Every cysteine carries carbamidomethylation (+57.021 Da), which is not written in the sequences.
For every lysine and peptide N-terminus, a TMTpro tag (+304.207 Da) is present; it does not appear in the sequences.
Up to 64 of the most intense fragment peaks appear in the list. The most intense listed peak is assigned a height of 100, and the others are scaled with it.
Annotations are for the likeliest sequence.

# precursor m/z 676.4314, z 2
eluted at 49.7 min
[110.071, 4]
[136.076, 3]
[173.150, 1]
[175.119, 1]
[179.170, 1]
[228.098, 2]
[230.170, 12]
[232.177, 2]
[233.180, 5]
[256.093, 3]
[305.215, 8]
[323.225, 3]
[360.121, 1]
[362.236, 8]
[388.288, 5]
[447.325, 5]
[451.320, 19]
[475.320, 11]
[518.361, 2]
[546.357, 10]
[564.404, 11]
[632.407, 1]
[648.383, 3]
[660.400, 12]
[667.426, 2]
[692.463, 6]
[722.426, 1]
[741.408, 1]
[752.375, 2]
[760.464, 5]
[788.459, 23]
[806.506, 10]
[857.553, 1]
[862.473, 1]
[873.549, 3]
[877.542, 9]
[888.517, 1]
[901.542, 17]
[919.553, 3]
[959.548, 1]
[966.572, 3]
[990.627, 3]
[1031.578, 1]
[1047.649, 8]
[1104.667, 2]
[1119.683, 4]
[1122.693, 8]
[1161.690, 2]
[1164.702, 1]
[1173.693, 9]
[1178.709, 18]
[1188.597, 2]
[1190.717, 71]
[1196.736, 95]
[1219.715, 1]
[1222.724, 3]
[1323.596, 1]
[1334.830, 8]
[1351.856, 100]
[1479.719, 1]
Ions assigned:
305.215 → cleaved tag
362.236 → b1
447.325 → a2
451.320 → y1
475.320 → b2
518.361 → a3
546.357 → b3
564.404 → y2
632.407 → a4
660.400 → b4
667.426 → p-H2O 2+
692.463 → y3
760.464 → a5
788.459 → b5
806.506 → y4
873.549 → a6
877.542 → y5
901.542 → b6
990.627 → y6
1351.856 → p
Possible identities:
  GLANQLK: 0.99
Mods: only the fixed ones; Formula: C48[13C]14H108N12[15N]4O16; Precursor mass error: +0.2 ppm; Bonds covered: 6 of 6; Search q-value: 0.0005; Protein's organism: Rattus norvegicus; Neutral mass: 1350.848 Da; Stretches of unproven order: none

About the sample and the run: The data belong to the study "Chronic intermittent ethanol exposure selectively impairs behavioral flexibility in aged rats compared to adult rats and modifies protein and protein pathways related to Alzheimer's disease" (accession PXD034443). Sample source (organism): Rattus norvegicus. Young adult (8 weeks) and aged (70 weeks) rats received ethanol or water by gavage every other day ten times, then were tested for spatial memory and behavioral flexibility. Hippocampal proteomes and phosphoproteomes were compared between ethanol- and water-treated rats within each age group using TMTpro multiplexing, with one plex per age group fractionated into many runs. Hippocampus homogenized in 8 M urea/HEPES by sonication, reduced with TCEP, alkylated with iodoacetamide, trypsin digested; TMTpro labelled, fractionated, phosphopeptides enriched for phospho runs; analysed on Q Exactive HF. Digestion protease: trypsin. Spectrometer: Q Exactive HF.